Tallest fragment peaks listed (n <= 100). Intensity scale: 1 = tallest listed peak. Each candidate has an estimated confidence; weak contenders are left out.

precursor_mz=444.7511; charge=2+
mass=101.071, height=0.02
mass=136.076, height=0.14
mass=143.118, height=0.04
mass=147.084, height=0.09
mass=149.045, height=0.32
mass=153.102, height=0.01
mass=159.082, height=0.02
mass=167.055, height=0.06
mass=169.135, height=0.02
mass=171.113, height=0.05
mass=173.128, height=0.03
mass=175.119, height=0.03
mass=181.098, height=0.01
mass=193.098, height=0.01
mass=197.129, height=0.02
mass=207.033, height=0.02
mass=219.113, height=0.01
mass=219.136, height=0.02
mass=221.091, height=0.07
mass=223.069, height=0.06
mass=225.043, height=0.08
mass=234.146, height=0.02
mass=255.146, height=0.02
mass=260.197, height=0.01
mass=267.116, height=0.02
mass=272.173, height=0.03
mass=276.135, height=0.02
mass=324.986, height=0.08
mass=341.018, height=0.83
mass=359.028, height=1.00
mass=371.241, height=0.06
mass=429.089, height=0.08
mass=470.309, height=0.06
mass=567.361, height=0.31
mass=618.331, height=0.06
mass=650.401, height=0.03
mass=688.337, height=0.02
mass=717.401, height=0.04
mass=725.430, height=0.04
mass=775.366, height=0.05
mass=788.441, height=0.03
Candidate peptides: {"YGTPVVPR": "secure"}
Mass error: +1.3 ppm | Bonds covered: 7 of 7 | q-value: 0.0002 | Protein: ZP domain-containing protein (AOXY_G26035, A0AAD8CRJ5) | Residues: 445-452 | Precursor neutral mass: 887.488 Da | Residues the ladder does not order: none
Peak annotations:
136.076  Imm-Y
175.119  y1
193.098  a2
221.091  b2
255.146  y2-17
272.173  y2
371.241  y3
470.309  y4
567.361  y5
650.401  y6-18
725.430  y7

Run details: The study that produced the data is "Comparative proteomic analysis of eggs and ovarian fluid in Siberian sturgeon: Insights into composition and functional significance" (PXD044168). The biological source of the sample is Acipenser baerii. Protease: trypsin. Recorded on Orbitrap Exploris 480.